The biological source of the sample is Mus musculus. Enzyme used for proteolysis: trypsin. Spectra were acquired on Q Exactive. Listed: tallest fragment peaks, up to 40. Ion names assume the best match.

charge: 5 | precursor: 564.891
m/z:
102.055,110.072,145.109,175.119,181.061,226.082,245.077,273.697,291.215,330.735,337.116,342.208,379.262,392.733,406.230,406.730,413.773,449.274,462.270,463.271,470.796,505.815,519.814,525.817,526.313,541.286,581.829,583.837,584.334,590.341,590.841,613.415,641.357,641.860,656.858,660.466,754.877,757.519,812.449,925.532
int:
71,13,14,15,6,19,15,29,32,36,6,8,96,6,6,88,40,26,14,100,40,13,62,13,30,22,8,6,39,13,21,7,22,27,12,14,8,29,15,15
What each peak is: 102.055 [imm E]; 110.072 [imm H]; 145.109 [whole tag]; 245.077 [internal-ED]; 273.697 [y2-NH3++]; 291.215 [y1+]; 330.735 [y3++]; 342.208 [b3++]; 379.262 [y4++]; 406.730 [b4++]; 413.773 [y5-H3PO4++]; 463.271 [b5++]; 470.796 [y6-H3PO4++]; 519.814 [b6++]; 584.334 [b7++]; 641.357 [b8++]; 641.860 [b8++ M+1]; 656.858 [y9-H3PO4++]; 660.466 [y3+]; 754.877 [b10-NH3++]; 757.519 [y4+]; 812.449 [b4+]; 925.532 [b5+]
Peptide candidates:
1. (itraq4)-HK(itraq4)EELLENEDEQNS(ph)PPK(itraq4)K(itraq4) (99%)
Chemical formula: C107[13C]12H195N30[15N]4O42P | Theoretical neutral mass: 2819.4190 Da | Bonds covered: 9 of 17 | Protein's organism: Mus musculus